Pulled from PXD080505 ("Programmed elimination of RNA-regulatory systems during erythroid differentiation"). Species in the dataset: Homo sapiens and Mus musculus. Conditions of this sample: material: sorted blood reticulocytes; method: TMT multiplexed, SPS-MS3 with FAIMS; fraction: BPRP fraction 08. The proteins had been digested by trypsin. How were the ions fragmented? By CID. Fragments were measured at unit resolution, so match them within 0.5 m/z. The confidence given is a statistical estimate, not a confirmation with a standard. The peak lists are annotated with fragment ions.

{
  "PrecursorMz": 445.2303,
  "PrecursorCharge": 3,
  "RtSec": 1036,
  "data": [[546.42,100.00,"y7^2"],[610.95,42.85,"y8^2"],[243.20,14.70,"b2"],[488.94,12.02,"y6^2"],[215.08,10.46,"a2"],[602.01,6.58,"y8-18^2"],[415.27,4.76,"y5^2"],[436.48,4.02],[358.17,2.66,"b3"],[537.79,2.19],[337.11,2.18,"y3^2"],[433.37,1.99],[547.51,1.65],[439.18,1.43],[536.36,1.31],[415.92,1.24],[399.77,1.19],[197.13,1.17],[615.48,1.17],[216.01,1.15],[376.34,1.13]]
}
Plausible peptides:
* IEDFGVHC[+57.0215]K[+229.1629] (prob. 0.99)
Formula: C56[13C]4H93N14[15N]O17S; Precursor error: -0.6 ppm; Share of listed intensity explained: 91%; Bonds covered: 5 of 8; Neutral mass: 1332.669 Da; Stretches of unproven order: G5-V6, H7-K9